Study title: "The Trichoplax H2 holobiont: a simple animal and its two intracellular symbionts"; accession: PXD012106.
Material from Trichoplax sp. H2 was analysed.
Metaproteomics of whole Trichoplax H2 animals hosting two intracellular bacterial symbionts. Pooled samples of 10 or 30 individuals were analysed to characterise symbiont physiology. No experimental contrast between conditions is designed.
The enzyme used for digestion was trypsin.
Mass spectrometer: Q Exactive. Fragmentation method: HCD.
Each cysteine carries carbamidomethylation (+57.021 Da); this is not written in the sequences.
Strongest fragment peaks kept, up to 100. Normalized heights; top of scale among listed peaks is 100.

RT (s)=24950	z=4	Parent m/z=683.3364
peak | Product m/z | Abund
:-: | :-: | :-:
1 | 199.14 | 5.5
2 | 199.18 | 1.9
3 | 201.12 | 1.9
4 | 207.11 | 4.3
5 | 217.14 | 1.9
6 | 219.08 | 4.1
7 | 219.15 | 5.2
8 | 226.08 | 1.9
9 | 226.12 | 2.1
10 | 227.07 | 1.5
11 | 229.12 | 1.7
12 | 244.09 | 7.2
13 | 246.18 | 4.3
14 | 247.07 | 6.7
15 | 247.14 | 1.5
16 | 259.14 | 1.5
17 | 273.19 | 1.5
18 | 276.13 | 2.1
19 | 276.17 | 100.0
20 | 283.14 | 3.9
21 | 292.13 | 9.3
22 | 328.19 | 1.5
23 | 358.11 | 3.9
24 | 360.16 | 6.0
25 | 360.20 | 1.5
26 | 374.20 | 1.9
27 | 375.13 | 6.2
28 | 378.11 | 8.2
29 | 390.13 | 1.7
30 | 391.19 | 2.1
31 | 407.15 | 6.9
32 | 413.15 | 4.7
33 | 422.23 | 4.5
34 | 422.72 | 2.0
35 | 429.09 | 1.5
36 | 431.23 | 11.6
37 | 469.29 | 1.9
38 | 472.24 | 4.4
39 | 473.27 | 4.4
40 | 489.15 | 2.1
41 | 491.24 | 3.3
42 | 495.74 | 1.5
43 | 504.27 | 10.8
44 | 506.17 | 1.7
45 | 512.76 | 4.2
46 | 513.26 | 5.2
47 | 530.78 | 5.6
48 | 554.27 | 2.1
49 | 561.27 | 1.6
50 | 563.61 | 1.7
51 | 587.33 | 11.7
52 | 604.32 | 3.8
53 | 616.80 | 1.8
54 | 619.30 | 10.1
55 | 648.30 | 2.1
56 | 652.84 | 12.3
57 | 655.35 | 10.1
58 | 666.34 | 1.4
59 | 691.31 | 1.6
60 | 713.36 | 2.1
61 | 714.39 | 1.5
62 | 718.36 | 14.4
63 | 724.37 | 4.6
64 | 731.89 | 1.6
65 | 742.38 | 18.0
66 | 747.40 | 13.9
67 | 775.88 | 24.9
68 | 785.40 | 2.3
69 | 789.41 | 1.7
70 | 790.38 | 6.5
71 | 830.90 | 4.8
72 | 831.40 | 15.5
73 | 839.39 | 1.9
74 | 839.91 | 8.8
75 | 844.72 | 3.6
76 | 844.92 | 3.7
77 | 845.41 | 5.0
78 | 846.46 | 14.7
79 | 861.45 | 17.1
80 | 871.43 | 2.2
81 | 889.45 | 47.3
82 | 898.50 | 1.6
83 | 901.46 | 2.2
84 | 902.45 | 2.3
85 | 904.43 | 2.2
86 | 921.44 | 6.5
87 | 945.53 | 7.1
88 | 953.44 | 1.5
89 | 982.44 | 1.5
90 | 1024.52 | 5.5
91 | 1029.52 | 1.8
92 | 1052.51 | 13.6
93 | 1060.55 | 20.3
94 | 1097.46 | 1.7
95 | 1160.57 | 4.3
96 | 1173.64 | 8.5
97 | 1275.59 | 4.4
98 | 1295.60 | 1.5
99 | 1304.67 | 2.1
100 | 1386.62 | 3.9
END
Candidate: VVNRGESFYQDMMIDVVKDLDTR (99%)
Mods: none
Formula: C117H188N32O39S2
Calculated monoisotopic mass: 2729.3153 Da
Mass error: +0.4 ppm
Share of listed intensity explained: 77%
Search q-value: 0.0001
From protein: Arginine--tRNA ligase, cytoplasmic (TRIADDRAFT_56467, B3RY80)
Location: 338-360
Neutral mass: 2729.316 Da
Fragment assignments:
y2+: 276.17
b8+: 889.45
y13++: 775.88
y9+: 1060.55
b7+: 742.38
a8+: 861.45
y14-NH3++: 831.40
y7+: 846.46
y12++: 718.36
y6+: 747.40
b9+: 1052.51
y11++: 652.84
y10++: 587.33
y4+: 504.27
y5+: 619.30
b6+: 655.35
internal YQ: 292.13
y14++: 839.91
y10+: 1173.64
internal DMM: 378.11
internal QD: 244.09
y8+: 945.53
internal YQD: 407.15
internal DM: 247.07
y15++: 921.44
internal QDM: 375.13
internal MID: 360.16
y9++: 530.78
b2+: 199.14
a9+: 1024.52
y14-H2O++: 830.90
b7-H2O+: 724.37
y8++: 473.27
internal KDLD: 472.24
internal DM-CO: 219.08
y21+++: 844.72
b8-H2O+: 871.43
b11++: 648.30
y11+: 1304.67
y3+: 391.19
b4+: 469.29
internal ID-CO: 201.12
y6++: 374.20
internal QDMM: 506.17
internal ID: 229.12
a7+: 714.39
y2-NH3+: 259.14
internal IDV: 328.19
b11+: 1295.60